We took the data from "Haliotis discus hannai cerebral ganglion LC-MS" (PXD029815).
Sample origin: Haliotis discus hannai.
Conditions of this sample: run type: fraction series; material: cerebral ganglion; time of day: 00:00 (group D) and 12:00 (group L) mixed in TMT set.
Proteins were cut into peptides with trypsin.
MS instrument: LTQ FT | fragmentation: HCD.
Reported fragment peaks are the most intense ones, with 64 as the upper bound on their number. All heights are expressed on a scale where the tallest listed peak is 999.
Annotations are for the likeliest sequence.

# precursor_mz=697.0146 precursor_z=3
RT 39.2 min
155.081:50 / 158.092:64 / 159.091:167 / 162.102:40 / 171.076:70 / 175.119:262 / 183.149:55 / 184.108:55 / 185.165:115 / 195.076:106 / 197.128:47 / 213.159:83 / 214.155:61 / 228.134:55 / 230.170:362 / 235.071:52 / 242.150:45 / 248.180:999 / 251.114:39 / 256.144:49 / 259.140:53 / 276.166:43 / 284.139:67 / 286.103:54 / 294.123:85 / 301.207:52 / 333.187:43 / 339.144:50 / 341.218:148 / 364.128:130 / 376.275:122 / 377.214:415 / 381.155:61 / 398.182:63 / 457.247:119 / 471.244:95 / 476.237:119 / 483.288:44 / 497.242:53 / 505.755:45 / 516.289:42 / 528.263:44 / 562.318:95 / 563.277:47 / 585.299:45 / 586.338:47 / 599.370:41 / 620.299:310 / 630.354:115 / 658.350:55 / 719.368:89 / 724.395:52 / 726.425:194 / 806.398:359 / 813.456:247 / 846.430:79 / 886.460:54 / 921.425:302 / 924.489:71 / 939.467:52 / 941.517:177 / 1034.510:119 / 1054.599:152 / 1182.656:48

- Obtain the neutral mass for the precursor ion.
  Subtract 1.00728 from the m/z and multiply the result by 3: 2088.022 Da.

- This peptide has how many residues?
  Number of residues: 17.

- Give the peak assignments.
  377.214 = y3; 230.170 = tag ion; 806.398 = y8; 620.299 = y6; 921.425 = y9; 175.119 = y1; 159.091 = immonium W; 1034.510 = y10; 719.368 = y7; 158.092 = y1-NH3; 228.134 = int VGA; 259.140 = y2-NH3; 563.277 = y5; 528.263 = b7++; 276.166 = y2

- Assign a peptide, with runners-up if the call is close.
  1. (tmt)-NPWFSGHIDSVGADTTR, probability 99%

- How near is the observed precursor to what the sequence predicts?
  By calculation the m/z is 697.0149, which means an error of -0.4 ppm.

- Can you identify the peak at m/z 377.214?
  What appears at m/z 377.214 is y3, namely the last 3 residues (TTR), charge 1+.